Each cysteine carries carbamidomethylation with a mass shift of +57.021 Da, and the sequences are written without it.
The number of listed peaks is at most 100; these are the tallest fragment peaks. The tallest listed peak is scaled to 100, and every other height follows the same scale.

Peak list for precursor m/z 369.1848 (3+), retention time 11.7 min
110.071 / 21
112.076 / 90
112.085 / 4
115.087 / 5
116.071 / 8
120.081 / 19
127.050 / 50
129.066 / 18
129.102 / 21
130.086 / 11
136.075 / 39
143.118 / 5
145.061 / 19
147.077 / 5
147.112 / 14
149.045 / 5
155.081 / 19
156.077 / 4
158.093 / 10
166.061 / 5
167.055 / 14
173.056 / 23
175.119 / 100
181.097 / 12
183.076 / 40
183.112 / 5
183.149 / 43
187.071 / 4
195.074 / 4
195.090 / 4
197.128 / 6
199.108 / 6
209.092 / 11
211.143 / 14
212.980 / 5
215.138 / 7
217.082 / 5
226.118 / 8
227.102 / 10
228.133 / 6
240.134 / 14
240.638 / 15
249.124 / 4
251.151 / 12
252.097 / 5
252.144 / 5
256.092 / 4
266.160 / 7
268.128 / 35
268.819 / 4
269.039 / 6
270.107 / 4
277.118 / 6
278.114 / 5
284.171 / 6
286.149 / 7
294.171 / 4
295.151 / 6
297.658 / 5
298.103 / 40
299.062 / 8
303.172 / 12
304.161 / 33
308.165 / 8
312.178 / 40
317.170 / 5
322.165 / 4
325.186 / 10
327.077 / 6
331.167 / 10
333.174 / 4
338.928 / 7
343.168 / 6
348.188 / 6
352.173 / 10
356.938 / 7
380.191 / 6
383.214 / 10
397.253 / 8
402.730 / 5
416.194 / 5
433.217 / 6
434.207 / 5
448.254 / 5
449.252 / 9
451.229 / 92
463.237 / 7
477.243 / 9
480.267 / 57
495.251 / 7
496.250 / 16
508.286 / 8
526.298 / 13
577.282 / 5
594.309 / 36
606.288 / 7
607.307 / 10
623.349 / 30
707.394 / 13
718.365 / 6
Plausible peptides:
1. GDEPINPAHR: secure, 99%
PTMs: none
Precursor error: +1.2 ppm
Intensity explained: 27%
Observed mass: 1104.533 Da
Peak identities: Imm-H 110.071; Imm-R-NH3 112.085; a2 145.061; y1-NH3 158.093; b2 173.056; y1 175.119; y4²⁺ 240.638; y7³⁺ 268.819; y2-NH3 295.151; y5²⁺ 297.658; y2 312.178; int. PIN 325.186; y3 383.214; y7²⁺ 402.730; y4-NH3 463.237; y4 480.267; y5-NH3 577.282; y5 594.309; y6 707.394

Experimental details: For digestion, trypsin was used. Precursors were fragmented using HCD; instrument: Q Exactive.